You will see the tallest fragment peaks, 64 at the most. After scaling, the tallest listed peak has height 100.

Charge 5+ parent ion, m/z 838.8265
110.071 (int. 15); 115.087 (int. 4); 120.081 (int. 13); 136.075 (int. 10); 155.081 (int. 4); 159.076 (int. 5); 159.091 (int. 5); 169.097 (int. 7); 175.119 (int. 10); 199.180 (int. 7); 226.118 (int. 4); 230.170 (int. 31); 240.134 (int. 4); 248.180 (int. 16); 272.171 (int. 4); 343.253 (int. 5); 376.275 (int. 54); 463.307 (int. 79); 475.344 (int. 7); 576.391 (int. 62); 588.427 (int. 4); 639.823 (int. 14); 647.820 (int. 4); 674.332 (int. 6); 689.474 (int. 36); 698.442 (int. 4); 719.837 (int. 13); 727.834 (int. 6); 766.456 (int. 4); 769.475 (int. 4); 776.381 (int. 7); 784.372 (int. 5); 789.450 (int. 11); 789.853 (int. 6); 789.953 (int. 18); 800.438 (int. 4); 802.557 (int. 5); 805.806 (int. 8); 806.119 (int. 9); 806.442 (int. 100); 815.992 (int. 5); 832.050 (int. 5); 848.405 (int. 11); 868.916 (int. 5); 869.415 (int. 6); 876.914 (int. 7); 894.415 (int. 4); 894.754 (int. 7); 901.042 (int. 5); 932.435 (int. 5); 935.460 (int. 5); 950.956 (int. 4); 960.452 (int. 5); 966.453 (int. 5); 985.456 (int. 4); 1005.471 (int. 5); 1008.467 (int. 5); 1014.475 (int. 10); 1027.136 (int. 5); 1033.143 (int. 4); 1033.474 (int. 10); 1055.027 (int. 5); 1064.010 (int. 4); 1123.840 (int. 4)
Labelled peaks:
376.275: y1 +K(tmt)
463.307: y2 +S
576.391: y3 +I
689.474: y4 +L
802.557: y5 +L
639.823: b7++
719.837: b8++ +C(cam)
776.381: b9++ +L
868.916: b11++ +QG
159.076: GT internal
110.071: imm(H)
120.081: imm(F)
230.170: whole tag
869.415: b11++ M+1
Interpretation: (tmt)-K(tmt)EAESC(cam)DC(cam)LQGFQVC(cam)HSLGGGTGSGM(ox)GTLLISK(tmt) isolated at M+2
Assignment confidence: 85%
Mods: a TMT 6/10/11-plex tag on the N-terminus, a TMT 6/10/11-plex tag on K1, carbamidomethylation on C6, carbamidomethylation on C8, carbamidomethylation on C15, oxidation on M26 and a TMT 6/10/11-plex tag on K33 | Elemental formula: C167[13C]12H294N45[15N]3O58S4 | Calculated mass: 4187.0728 Da | Backbone bonds with an ion: 9 of 32 | Protein match: Tubulin beta-1/beta-2 chain (TUBB1, P04690) | Location: 122-154 | Organism: Chlamydomonas reinhardtii | Measured neutral mass: 4189.096 Da (M+2 peak) | Residues the ladder does not order: K1-D7, Q10-G11, F12-T28

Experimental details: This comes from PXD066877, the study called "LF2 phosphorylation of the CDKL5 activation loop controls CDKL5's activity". The analysed material came from Chlamydomonas reinhardtii. The sample was digested using trypsin. Fragmentation method: HCD.